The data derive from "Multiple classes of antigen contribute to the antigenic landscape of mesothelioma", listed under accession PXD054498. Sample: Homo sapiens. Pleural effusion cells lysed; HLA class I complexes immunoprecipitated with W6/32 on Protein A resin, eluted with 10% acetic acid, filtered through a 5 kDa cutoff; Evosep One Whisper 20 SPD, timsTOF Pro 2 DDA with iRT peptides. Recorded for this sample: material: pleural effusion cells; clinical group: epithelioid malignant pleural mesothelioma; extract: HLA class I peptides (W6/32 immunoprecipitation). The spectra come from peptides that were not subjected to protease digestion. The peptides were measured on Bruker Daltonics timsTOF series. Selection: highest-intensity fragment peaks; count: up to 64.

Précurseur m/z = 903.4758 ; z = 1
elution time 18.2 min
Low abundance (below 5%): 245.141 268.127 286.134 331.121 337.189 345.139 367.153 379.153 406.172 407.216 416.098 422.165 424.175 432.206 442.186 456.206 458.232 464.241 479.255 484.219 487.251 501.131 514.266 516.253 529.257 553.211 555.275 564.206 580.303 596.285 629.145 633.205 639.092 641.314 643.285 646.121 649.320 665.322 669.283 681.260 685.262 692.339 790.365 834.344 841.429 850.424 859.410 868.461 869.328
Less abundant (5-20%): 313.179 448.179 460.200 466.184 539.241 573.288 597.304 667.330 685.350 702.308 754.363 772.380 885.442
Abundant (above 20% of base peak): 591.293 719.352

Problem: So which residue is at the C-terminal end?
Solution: Leucine or isoleucine, i.e. L/I.

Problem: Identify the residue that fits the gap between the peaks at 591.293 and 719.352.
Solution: The gap comes to 128.059. The residue that fits is glutamine (Q), residue mass 128.059.

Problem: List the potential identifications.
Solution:
1. IAQPSTSSL (99%)

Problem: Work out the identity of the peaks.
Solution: 591.293 -> y6 | 719.352 -> y7 | 772.380 -> b8 | 754.363 -> b8-H2O | 685.350 -> b7 | 460.200 -> internal PSTSS | 667.330 -> b7-H2O | 573.288 -> y6-H2O | 313.179 -> b3 | 885.442 -> p-H2O | 702.308 -> y7-NH3 | 479.255 -> b5-H2O | 580.303 -> b6-H2O | 407.216 -> y4 | 286.134 -> internal PST | 790.365 -> y8 | 268.127 -> internal PST-H2O

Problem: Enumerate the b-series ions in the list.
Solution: b3, b7 and b8.

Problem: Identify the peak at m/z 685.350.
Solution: mz=685.350; ion=b7; description=the first 7 residues (IAQPSTS), charge 1+

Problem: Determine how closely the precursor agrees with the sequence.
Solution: The calculated m/z is 903.4782, so the error is -2.6 ppm.